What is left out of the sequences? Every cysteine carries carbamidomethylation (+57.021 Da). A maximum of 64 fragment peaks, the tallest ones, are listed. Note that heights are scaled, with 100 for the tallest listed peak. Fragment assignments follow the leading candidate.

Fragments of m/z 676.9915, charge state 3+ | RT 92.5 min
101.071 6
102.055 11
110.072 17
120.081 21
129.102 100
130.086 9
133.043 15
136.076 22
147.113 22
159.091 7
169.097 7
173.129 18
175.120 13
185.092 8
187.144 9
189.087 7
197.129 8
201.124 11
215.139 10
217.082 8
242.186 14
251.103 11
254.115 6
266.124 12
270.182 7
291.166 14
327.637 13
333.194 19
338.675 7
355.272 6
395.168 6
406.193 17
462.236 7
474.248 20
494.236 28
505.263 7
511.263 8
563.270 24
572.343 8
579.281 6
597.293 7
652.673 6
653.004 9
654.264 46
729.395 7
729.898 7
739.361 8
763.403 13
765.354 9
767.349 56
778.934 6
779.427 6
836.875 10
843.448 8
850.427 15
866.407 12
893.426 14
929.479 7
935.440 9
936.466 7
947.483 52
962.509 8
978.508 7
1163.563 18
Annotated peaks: 129.10 y1-H2O, 767.35 b6, 947.48 y8, 654.26 b5, 494.24 b4, 147.11 y1, 474.25 y8 2+, 333.19 y2, 173.13 internal SL-CO, 1163.56 y10, 110.07 H immonium, 133.04 C(cam) immonium, 850.43 y7, 763.40 y6, 327.64 b5 2+, 266.12 b2, 866.41 b7, 102.06 E immonium, 201.12 internal SL, 215.14 internal LT, 935.44 b8-H2O, 187.14 internal LT-CO, 130.09 y1-NH3, 217.08 internal SE, 739.36 a6, 197.13 internal LT-H2O, 185.09 internal PS, 159.09 W immonium, 462.24 y3, 189.09 internal SE-CO, 929.48 y8-H2O, 101.07 Q immonium, 395.17 b3
Likeliest peptide: HQEVCLVSEPSSLTEWK [confident, 99%]
Modified residues: only the fixed ones | Chemical formula: C88H137N23O30S | Share of listed intensity explained: 66% | Bond coverage: 12 of 16 | Source protein: Cilia- and flagella-associated protein 161 (DPMN_116459, A0A9D4QTY8) | Location: 180-196

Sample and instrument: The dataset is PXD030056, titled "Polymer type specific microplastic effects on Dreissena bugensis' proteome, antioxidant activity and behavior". Sample: Dreissena rostriformis bugensis. Sample conditions: material: digestive gland. The digesting enzyme was trypsin. The mass spectrometer used for acquisition was Q Exactive HF-X.